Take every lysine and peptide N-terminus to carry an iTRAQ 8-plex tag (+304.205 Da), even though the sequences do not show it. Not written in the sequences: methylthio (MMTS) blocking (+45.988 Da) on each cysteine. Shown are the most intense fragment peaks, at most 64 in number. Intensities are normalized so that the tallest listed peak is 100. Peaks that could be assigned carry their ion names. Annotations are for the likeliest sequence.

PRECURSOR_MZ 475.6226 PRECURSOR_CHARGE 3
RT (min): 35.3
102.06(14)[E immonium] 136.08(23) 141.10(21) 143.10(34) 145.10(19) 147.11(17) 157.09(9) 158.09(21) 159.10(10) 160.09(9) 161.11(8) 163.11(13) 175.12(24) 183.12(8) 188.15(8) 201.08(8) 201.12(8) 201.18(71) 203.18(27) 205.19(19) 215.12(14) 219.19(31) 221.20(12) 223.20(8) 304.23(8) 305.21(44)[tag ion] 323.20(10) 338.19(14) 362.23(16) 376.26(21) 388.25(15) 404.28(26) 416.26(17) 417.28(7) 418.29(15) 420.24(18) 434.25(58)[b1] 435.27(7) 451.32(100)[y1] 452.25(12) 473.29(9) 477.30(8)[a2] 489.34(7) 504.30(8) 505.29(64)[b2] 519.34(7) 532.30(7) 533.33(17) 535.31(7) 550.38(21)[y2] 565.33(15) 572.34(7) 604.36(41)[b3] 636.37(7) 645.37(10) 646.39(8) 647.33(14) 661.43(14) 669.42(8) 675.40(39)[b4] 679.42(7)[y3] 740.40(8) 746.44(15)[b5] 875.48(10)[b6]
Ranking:
1) EAVAAEVK (almost certain)
Modifications: only the fixed ones
Monoisotopic mass: 1423.8496 Da
Intensity explained: 36%
Bonds covered: 7 of 7
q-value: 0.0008
From protein: High mobility group nucleosome-binding domain-containing protein 5 (HMGN5, P82970)
Protein positions: 117-124
Species: Homo sapiens
Observed mass: 1423.846 Da
Stretches of unproven order: none

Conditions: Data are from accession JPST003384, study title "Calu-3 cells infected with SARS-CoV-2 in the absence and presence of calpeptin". The sample was obtained from Homo sapiens. Sample details: strain: Calu-3; material: cells. Protease: trypsin. Instrument: TripleTOF 5600.